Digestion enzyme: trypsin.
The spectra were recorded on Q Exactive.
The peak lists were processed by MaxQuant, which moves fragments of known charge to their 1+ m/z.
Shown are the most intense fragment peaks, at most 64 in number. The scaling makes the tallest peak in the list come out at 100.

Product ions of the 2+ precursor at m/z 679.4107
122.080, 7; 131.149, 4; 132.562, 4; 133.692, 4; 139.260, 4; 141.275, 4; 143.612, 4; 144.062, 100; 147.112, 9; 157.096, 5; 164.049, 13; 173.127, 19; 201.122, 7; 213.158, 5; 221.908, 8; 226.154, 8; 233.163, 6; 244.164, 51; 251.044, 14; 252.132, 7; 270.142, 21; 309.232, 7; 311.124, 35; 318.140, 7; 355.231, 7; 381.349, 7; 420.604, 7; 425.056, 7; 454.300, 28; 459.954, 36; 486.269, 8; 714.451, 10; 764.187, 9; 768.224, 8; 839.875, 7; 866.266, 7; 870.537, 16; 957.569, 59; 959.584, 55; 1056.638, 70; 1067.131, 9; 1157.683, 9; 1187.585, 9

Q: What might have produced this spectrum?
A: VTSISGVLFPLPK
Assignment confidence: 0.99

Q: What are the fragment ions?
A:
| m/z | ion |
|---|---|
| 147.112 | y_1 |
| 173.127 | a_2 |
| 201.122 | b_2 |
| 226.154 | y_2-H2O |
| 244.164 | y_2 |
| 270.142 | b_3-H2O |
| 454.300 | y_4 |
| 714.451 | y_6 |
| 870.537 | y_8 |
| 957.569 | y_9 |
| 1157.683 | y_11 |

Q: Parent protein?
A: Phosphatidylinositol 4-kinase alpha 1 (PI4KA1, Q9SXA1), residues 1686 to 1698; number of other genes with the same peptide: 4.

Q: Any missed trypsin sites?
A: There are none.

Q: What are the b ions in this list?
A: b2.

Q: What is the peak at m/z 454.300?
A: At m/z 454.300 the ion is y_4, which denotes the last 4 residues (PLPK), charge 1+.